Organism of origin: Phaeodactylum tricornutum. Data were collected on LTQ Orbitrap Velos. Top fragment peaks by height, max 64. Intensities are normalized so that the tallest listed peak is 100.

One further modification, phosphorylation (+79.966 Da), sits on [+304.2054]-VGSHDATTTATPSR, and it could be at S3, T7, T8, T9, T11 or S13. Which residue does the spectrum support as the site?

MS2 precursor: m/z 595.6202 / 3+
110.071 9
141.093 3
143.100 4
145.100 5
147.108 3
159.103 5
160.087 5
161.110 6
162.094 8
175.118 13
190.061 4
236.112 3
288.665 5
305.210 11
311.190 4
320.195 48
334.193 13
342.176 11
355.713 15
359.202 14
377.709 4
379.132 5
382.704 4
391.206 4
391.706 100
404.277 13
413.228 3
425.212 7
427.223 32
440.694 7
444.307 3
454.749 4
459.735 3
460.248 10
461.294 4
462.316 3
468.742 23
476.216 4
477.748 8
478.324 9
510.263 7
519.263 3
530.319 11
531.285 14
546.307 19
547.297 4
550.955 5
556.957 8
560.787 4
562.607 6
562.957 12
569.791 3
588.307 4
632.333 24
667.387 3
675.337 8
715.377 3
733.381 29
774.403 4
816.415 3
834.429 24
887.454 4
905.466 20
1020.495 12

Ion evidence (y8 at 834.429, y9 at 905.466 and y10 at 1020.495) fits S3, not T7. Ion evidence (y7 at 733.381, y8 at 834.429 and y9 at 905.466) fits S3, not T8. The ions y6 at 632.333, y7 at 733.381 and y8 at 834.429 fit S3 and not T9. Site = S3; peptide = [+304.2054]-VGS[+79.9663]HDATTTATPSR.

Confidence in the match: confident, 99%
Labelled peaks: 175.118 -> y1, 359.202 -> y3, 460.248 -> y4, 531.285 -> y5, 632.333 -> y6, 733.381 -> y7, 834.429 -> y8, 905.466 -> y9, 1020.495 -> y10, 404.277 -> b1, 461.294 -> b2, 440.694 -> b5++, 476.216 -> b6++, 342.176 -> y3-NH3, 715.377 -> y7-H2O, 816.415 -> y8-H2O, 887.454 -> y9-H2O, 530.319 -> b3-H3PO4, 667.387 -> b4-H3PO4, 334.193 -> b4-H3PO4++, 391.706 -> b5-H3PO4++, 427.223 -> b6-H3PO4++, 477.748 -> b7-H3PO4++, 562.957 -> p-H3PO4+++, 110.071 -> imm H, 305.210 -> intact tag